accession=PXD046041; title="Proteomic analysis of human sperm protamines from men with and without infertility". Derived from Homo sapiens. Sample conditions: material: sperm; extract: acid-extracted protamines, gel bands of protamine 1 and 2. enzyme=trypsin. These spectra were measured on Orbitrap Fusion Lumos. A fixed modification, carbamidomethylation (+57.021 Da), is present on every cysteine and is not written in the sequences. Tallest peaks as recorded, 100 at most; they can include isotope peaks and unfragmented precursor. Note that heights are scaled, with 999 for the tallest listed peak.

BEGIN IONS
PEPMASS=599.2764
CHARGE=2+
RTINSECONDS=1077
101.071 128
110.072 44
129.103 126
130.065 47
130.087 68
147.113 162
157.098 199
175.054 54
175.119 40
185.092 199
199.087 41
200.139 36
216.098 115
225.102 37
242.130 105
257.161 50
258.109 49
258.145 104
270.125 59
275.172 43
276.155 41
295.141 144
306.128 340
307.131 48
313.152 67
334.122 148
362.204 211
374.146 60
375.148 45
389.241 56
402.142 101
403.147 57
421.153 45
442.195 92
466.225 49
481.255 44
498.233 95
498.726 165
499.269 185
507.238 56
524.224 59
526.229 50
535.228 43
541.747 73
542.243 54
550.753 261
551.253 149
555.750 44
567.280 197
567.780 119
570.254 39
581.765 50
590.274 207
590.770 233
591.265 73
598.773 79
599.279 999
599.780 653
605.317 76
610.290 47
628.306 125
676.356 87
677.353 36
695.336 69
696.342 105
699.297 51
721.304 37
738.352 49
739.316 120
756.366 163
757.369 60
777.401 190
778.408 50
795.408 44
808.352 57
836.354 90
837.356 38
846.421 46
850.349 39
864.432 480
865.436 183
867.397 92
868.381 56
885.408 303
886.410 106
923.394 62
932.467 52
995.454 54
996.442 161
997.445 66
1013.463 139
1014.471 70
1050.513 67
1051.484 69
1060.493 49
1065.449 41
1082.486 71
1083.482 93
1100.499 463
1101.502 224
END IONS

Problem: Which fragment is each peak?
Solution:
  147.113 y1 +K
  276.155 y2 +E
  389.241 y3 +L
  605.317 y5 +TD
  676.356 y6 +A
  777.401 y7 +T
  864.432 y8 +S
  1050.513 y9 +W
  334.122 b2 +M(ox)W
  421.153 b3 +S
  129.103 y1-H2O
  130.087 y1-NH3
  258.145 y2-H2O
  846.421 y8-H2O
  270.125 b2-CH4SO
  306.128 a2
  567.280 precursor-CH4SO++
  590.274 precursor-H2O++
  590.770 precursor-NH3++
  599.279 precursor++
  307.131 a2 isotope
  567.780 precursor-CH4SO++ isotope
  599.780 precursor++ isotope
  677.353 y6 isotope
  778.408 y7 isotope
  865.436 y8 isotope

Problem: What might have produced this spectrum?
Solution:
1. M(ox)WSTATDLEK (99%)

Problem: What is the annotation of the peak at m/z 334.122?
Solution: m/z 334.122 is identified as b2, representing the first 2 residues (MW), charge 1+.

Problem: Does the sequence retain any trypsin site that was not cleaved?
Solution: Missed cleavages: none.

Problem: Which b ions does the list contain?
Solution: b2 and b3.

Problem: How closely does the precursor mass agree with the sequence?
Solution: Calculated m/z: 599.2764; error: -0.1 ppm.